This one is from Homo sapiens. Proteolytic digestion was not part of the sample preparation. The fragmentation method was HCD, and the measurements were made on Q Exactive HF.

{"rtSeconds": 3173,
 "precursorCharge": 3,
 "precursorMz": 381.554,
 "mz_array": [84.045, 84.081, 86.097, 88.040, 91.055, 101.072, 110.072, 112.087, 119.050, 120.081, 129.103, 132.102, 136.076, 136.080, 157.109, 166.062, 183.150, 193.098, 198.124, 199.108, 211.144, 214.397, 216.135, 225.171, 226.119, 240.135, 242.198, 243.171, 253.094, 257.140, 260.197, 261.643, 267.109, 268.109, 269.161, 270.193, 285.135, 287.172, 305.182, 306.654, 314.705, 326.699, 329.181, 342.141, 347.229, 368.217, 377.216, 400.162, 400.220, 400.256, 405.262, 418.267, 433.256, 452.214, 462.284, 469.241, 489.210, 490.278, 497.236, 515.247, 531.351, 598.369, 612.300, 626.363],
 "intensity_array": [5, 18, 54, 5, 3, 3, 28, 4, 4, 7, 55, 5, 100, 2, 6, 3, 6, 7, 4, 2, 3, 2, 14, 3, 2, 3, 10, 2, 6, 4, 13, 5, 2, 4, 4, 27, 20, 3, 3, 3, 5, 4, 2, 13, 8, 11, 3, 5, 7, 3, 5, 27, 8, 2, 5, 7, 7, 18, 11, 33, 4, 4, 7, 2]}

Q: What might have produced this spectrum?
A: KEAADPLASKL - 99%

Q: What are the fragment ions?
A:
L/I immonium	86.097
b5	515.247
y4	418.267
K-17 immonium	84.081
y2	260.197
b5-18	497.236
y3	347.229
b6	612.300
b4	400.220
D immonium	88.040
E-18 immonium	84.045
y6^2	314.705
y1	132.102
y5	531.351
int. ASK-18	269.161
y4-18	400.256
b2-18	240.135
int. ASK	287.172
b6^2	306.654
y2-17	243.171
b3	329.181

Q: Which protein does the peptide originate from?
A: Coatomer subunit beta (COPB1, P53618), residues 703 to 713.